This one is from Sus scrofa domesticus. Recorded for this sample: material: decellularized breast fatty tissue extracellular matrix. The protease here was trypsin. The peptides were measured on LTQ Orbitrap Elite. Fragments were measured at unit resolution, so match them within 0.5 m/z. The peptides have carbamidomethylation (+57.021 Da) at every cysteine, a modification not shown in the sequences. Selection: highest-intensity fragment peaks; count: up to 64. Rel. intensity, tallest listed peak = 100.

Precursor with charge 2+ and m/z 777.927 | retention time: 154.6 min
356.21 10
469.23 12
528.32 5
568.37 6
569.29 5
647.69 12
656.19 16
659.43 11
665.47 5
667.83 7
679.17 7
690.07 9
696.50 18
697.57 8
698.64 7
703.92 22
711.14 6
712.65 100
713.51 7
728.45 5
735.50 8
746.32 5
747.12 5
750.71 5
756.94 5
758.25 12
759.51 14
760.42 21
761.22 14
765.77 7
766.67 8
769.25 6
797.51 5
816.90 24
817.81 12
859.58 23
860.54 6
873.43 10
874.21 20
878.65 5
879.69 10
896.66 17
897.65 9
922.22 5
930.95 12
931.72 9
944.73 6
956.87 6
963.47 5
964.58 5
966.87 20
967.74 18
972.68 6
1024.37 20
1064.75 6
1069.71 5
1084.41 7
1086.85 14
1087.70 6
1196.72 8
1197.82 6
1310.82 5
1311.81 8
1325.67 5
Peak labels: 859.58 [y8], 696.50 [b6], 896.66 [b8], 1086.85 [y10], 758.25 [y7], 469.23 [b4], 659.43 [y6], 879.69 [b8-NH3], 356.21 [b3], 897.65 [b8 iso1], 697.57 [b6 iso1], 1196.72 [b11], 972.68 [y9], 1197.82 [b11 iso1], 860.54 [y8 iso1], 1087.70 [y10 iso1], 1069.71 [y10-NH3], 1310.82 [b12], 878.65 [b8-H2O], 797.51 [b7]
Possible peptides:
  NQIINLTVDNANIL (very high, 99%)
PTMs: none; Formula: C67H115N19O23; Backbone bonds with an ion: 8 of 13; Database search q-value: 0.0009; Specificity: one end was not made by the enzyme